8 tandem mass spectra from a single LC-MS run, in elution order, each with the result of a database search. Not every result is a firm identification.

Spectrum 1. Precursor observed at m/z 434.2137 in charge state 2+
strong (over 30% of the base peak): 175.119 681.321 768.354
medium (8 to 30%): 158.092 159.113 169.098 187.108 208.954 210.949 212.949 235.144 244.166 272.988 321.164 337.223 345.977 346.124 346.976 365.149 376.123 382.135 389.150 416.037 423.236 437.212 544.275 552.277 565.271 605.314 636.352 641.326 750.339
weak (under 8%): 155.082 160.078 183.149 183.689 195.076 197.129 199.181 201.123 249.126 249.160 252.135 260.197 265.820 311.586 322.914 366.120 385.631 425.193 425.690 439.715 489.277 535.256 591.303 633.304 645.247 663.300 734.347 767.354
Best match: VSEEFTR
Posterior probability: 99%
Other candidates: none in contention
Elemental formula: C37H58N10O14 | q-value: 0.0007 | Measured neutral mass: 866.413 Da
Annotated peaks:
- y1-NH3, 158.092
- a2, 159.113
- b2-H2O, 169.098
- y1, 175.119
- b2, 187.108
- internal-SEE, 346.124
- y3, 423.236
- y4-NH3, 535.256
- y4, 552.277
- y5, 681.321
- y6-H2O, 750.339
- y6, 768.354

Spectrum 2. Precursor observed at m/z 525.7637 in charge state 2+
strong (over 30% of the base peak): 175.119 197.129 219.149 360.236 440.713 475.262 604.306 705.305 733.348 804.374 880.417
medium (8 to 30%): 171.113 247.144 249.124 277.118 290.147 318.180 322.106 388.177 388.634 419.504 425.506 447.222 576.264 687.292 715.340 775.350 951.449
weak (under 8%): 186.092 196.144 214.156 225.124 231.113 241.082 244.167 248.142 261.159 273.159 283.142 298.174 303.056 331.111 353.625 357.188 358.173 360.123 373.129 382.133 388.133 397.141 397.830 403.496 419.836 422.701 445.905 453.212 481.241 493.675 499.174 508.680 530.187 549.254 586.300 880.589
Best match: GIFEEN[Deamidated]GKR
Posterior probability: 99%
Other candidates: none in contention
Elemental formula: C45H71N13O16 | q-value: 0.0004 | Measured neutral mass: 1049.513 Da
Annotated peaks:
- b2, 171.113
- y1, 175.119
- internal-FE-CO, 249.124
- internal-IF, 261.159
- internal-FE, 277.118
- b3, 318.180
- y6-H2O^2, 358.173
- y3, 360.236
- y7^2, 440.713
- b4, 447.222
- y4, 475.262
- b5, 576.264
- y5-H2O, 586.300
- y5, 604.306
- y6-H2O, 715.340
- y6, 733.348
- y7, 880.417

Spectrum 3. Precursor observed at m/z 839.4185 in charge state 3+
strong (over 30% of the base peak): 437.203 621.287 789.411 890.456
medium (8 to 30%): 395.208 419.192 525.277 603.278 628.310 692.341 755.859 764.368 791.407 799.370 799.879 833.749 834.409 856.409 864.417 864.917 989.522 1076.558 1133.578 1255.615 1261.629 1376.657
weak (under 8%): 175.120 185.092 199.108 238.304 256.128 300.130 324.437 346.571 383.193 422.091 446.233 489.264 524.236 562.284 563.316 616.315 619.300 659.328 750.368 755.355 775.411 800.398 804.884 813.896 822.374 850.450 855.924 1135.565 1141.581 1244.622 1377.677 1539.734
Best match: [Formyl]-DRPKPVQQYDQGSVTPETTVSR
Posterior probability: 75%
Other candidates: none in contention
Measured neutral mass: 2515.234 Da
Annotated peaks:
- y1, 175.120
- internal-TP, 199.108
- b2, 300.130
- y7^2, 395.208
- b8^2, 489.264
- b4, 525.277
- b9-NH3^2, 562.284
- y5, 563.316
- b10-H2O^2, 619.300
- b10^2, 628.310
- b11^2, 692.341
- b13-H2O^2, 755.355
- b13-NH3^2, 755.859
- b13^2, 764.368
- y7, 789.411
- b14-H2O^2, 804.884
- b14^2, 813.896
- p-NH3^3, 833.749
- y15^2, 834.409
- b15-NH3^2, 855.924
- b15^2, 864.417
- b15^2 M+1, 864.917
- y8, 890.456
- y9, 989.522
- y10, 1076.558
- y11, 1133.578
- y12-NH3, 1244.622
- b10, 1255.615
- y12, 1261.629
- y13, 1376.657
- y14, 1539.734

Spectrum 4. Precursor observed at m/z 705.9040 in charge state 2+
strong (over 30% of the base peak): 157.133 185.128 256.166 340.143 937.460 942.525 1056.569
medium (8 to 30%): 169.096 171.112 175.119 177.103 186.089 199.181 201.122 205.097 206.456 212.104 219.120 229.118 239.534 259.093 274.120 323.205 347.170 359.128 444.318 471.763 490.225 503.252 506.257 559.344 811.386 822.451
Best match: AIAVNPNTAN[Deamidated]VVVK
Posterior probability: 80%
Other candidates: none in contention
Measured neutral mass: 1409.793 Da
Annotated peaks:
- a2, 157.133
- internal-AV, 171.112
- b2, 185.128
- internal-NP, 212.104
- b3, 256.166
- y4, 444.318
- y9^2, 471.763
- y5, 559.344
- y9, 942.525
- y10, 1056.569

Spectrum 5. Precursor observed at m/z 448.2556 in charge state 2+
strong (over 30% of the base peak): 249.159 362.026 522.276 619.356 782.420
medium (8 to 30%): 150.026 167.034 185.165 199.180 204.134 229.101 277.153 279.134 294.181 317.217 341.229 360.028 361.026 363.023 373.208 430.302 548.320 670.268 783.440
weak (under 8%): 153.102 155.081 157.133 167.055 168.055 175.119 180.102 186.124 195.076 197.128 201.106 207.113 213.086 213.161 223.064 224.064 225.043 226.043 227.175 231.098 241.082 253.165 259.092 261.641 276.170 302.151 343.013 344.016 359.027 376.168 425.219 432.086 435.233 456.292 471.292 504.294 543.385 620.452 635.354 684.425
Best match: LYALRPY
Posterior probability: 98%
Other candidates: none in contention
Elemental formula: C44H66N10O10 | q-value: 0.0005 | Measured neutral mass: 894.497 Da
Annotated peaks:
- a2, 249.159
- b2, 277.153
- y2, 279.134
- internal-ALR, 341.229
- y3, 435.233
- internal-YALR, 504.294
- y4, 548.320
- y5, 619.356
- y6, 782.420

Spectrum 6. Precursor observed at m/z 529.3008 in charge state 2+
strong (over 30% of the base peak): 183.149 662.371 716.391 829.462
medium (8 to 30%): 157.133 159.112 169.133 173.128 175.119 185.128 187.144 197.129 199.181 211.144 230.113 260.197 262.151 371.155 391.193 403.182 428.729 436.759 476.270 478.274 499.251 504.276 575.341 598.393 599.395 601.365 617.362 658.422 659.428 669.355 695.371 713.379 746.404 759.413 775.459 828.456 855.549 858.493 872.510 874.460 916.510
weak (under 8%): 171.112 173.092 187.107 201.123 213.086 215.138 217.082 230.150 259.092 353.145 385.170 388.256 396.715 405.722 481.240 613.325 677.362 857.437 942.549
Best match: TPVEELLQK picked at isotope +1
Posterior probability: 50%
Other candidates: none in contention
Measured neutral mass: 1056.587 Da (M+1 peak)
Annotated peaks:
- a2, 171.112
- y3, 388.256
- y8^2, 478.274
- b6, 669.355
- y6, 759.413
- y7, 858.493

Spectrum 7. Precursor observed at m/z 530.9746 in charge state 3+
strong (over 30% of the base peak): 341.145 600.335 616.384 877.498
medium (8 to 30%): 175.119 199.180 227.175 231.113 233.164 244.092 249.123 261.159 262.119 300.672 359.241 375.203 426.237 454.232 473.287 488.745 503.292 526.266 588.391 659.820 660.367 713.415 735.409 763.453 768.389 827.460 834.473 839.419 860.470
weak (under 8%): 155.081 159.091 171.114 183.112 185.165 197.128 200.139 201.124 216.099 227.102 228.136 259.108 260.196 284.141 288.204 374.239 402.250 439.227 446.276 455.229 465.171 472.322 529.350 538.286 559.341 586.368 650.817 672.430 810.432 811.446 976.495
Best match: KGFIGIFNLPENIK picked at isotope +1
Posterior probability: 99%
Other candidates: none in contention
Elemental formula: C76H120N18O19 | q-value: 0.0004 | Measured neutral mass: 1589.902 Da (M+1 peak)
Annotated peaks:
- y2, 260.196
- y5^2, 300.672
- internal-PEN, 341.145
- y3, 374.239
- internal-IFN, 375.203
- b4, 446.276
- internal-NLPE, 454.232
- b5, 503.292
- a6, 588.391
- y5, 600.335
- b6, 616.384
- y6, 713.415
- b7, 763.453
- y7-NH3, 810.432
- y7, 827.460
- b8-NH3, 860.470
- b8, 877.498

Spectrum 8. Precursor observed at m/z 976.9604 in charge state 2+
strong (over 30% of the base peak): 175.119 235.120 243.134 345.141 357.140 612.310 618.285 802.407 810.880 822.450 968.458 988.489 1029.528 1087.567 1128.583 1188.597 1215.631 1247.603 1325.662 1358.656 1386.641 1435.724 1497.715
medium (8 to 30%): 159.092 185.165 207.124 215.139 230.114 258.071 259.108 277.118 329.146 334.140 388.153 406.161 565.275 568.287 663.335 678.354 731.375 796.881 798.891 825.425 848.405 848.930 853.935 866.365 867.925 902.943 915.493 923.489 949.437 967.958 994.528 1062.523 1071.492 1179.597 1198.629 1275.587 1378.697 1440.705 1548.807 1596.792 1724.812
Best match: [Formyl]-GGDVVGDHTVYFLGFGER
Posterior probability: 70%
Other candidates: none in contention
Measured neutral mass: 1951.906 Da
Annotated peaks:
- y1, 175.119
- b3, 258.071
- a4, 329.146
- internal-FGE, 334.140
- b4, 357.140
- y5, 565.275
- y11^2, 663.335
- y6, 678.354
- b15^2, 796.881
- y14^2, 798.891
- y7, 825.425
- b9, 866.365
- p-H2O^2, 967.958
- p-NH3^2, 968.458
- y8, 988.489
- y9, 1087.567
- y10, 1188.597
- b12, 1275.587
- y11, 1325.662
- y12, 1440.705
- y13, 1497.715
- y14, 1596.792

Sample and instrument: The sample was obtained from Aquifex aeolicus. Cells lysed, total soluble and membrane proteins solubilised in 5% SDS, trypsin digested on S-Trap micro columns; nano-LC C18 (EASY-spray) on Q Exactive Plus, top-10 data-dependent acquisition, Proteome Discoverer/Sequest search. Recorded for this sample: strain: VF5; material: cells; medium: SME mineral medium with thiosulfate under H2/CO2; time: late exponential phase; extract: total protein extract (5% SDS), S-Trap digestion. For digestion, trypsin was used. Precursors were fragmented using HCD.